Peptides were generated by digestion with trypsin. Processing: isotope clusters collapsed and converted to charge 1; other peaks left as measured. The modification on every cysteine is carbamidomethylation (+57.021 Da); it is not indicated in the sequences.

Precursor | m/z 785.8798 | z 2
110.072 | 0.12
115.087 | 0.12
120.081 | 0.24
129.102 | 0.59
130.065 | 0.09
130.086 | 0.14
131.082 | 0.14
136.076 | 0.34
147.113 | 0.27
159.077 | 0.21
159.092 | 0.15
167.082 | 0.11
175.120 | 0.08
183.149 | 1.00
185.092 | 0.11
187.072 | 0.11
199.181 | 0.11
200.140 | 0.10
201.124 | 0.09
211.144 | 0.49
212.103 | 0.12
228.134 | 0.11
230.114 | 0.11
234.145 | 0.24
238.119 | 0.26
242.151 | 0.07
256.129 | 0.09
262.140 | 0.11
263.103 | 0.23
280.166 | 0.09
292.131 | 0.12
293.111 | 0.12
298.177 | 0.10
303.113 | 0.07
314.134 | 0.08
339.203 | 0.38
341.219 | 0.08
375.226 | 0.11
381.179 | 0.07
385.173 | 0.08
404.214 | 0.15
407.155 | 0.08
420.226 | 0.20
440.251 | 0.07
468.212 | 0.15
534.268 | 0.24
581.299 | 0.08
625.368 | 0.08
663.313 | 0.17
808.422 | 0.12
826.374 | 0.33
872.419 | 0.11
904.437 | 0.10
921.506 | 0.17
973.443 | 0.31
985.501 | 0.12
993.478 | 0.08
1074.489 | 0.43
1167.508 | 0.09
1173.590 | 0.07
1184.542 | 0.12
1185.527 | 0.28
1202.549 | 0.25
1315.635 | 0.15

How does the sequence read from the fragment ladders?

From precursor m/z 785.8798 and charge 2+, the neutral mass comes to 1569.745 Da.

y ladder as read from the C-terminus, with water plus a proton (19.018) as the base:
y1 147.113: +128.095 = K
y2 234.145: +87.032 = S
y3 420.226: +186.081 = W
y4 534.268: +114.042 = N
y5 663.313: +129.045 = E
y6 826.374: +163.061 = Y
y7 973.443: +147.069 = F
y8 1074.489: +101.046 = T
y9 1202.549: +128.060 = Q
y10 1315.635: +113.086 = L/I
The gap from the last y ion to the whole peptide (MH+) is 255.12, which corresponds to an open gap

In the b series, reading runs from the N-terminus and begins at a proton (1.007):
b2 159.077: +158.070 = a gap (could be A + S, or G + T, in either order)
b3 256.129: +97.052 = P

Reading, N- to C-terminus: [158.070]PLQTFYENWSK (unresolved stretches are given as masses). Read L as L or I.

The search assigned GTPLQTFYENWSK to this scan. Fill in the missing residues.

The gap of 158.070 is GT, calculated 158.069.
Whole peptide: calculated 1569.746 Da, measured 1569.745.

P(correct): 0.99
Annotation: 120.081 = F immonium, 129.102 = y1-18, 130.086 = y1-17, 131.082 = a2, 136.076 = Y immonium, 147.113 = y1, 159.077 = b2, 159.092 = W immonium, 183.149 = internal PL-28, 211.144 = internal PL, 212.103 = internal QT-18, 228.134 = a3, 230.114 = internal QT, 234.145 = y2, 238.119 = b3-18, 242.151 = internal LQ, 256.129 = b3, 293.111 = internal YE, 339.203 = internal PLQ, 407.155 = internal YEN, 420.226 = y3, 440.251 = internal TPLQ, 534.268 = y4, 581.299 = b6-17, 663.313 = y5, 826.374 = y6, 973.443 = y7, 1074.489 = y8, 1184.542 = y9-18, 1185.527 = y9-17, 1202.549 = y9, 1315.635 = y10